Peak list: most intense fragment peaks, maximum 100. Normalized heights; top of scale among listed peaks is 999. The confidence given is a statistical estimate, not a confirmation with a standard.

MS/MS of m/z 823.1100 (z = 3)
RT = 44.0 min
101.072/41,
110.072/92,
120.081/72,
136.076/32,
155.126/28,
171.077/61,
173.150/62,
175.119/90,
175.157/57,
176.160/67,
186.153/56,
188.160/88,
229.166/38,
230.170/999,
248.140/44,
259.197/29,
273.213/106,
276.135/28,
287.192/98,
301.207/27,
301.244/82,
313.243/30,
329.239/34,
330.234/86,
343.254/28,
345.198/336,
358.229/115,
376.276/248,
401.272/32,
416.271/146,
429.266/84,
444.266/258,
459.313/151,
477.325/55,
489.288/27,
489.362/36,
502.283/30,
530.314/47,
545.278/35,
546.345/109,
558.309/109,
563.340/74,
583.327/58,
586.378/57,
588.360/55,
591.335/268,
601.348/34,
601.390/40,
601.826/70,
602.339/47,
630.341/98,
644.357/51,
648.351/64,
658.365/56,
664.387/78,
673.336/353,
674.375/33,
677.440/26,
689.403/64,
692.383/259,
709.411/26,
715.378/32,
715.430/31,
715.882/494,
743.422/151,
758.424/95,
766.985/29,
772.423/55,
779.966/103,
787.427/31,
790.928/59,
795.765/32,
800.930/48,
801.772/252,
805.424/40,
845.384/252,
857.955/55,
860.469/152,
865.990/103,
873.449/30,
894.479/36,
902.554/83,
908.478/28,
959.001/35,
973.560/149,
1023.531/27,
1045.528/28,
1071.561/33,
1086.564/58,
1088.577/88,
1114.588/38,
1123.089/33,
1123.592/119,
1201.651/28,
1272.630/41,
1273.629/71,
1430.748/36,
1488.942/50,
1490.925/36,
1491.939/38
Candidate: [TMT6plex]-GAAEDGDK[TMT6plex]LDIGNTEM[Oxidation]K[TMT6plex]
Confidence: very strong, 99%
Monoisotopic mass: 2466.2881 Da
Precursor mass error: +8.1 ppm
Bonds covered: 14 of 16
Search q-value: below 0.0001
Protein match: B-cell receptor-associated protein 31 (Bcap31, Q61335)
Taxon: Mus musculus
Measured neutral mass: 2466.308 Da
Residues whose order the peaks leave open: G6-D7, E15-M16
Peak identities:
whole tag: 230.17
a1: 259.20
b1: 287.19
a2: 330.23
b2: 358.23
y1: 376.28
a3: 401.27
b3: 429.27
y2-64: 459.31
a4: 530.31
b4: 558.31
internal-DK[TMT6plex]L: 586.38
y3-64: 588.36
b8^2: 601.83
b9^2: 658.37
b5: 673.34
y4-64: 689.40
b10^2: 715.88
b11^2: 772.42
b12^2: 800.93
parent-64^3: 801.77
b7: 845.38
b13^2: 857.96
y11-18^2: 860.47
b14^2: 908.48
y8-64: 1088.58
b10: 1430.75

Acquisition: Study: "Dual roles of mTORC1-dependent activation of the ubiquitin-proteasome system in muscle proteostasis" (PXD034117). The sample was taken from Mus musculus. Experimental condition: material: skeletal muscle. The peptides come from proteins digested with trypsin. Run on Q Exactive HF.